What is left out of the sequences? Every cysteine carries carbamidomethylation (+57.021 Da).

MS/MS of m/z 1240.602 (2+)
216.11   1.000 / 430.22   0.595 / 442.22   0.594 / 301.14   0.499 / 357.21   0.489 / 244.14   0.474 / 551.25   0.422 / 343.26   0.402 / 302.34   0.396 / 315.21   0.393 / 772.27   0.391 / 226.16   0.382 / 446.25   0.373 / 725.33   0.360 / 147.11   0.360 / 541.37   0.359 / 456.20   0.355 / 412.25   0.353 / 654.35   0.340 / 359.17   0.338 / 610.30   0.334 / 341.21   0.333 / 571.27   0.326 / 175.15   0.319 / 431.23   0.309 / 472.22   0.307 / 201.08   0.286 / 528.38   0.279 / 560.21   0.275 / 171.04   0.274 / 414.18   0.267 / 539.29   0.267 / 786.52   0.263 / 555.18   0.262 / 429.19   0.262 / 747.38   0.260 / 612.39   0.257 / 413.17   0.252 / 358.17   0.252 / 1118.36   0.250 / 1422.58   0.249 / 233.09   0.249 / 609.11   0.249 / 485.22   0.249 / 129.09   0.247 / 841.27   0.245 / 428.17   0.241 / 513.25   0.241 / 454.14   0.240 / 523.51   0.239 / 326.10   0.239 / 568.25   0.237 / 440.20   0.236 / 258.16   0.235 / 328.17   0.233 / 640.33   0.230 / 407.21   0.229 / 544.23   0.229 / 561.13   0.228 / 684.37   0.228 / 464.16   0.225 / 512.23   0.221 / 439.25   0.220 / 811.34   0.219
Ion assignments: {"y1": 147.11, "y3": 407.21, "y4": 464.16, "y5": 551.25, "y7": 811.34, "b2": 216.11, "b3": 315.21, "b4": 430.22, "b7": 786.52, "y1-H2O": 129.09, "y4-H2O": 446.25, "b4-H2O": 412.25, "b6-NH3": 640.33}
Rank 1: SQVDINEIQTAVENQLM(ox)SGPYK, good
PTMs: oxidation on M17 | Monoisotopic mass: 2479.1901 Da | Matched intensity: 24% | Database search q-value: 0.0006 | Residues the ladder does not order: S1-Q2, I5-E7, I8-Q15, L16-M17, P20-Y21

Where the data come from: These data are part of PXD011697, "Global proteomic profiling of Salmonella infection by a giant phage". The sample under study is from Salmonella phage SPN3US. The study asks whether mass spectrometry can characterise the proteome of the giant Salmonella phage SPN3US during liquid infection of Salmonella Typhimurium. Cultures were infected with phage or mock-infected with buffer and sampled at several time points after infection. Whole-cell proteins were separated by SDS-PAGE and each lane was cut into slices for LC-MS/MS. Conditions of this sample: material: cells; medium: M9CA medium with glucose. The sample was digested using trypsin. The peptides were measured on Orbitrap Fusion Lumos. Low-resolution MS/MS; allow 0.5 m/z on fragment masses.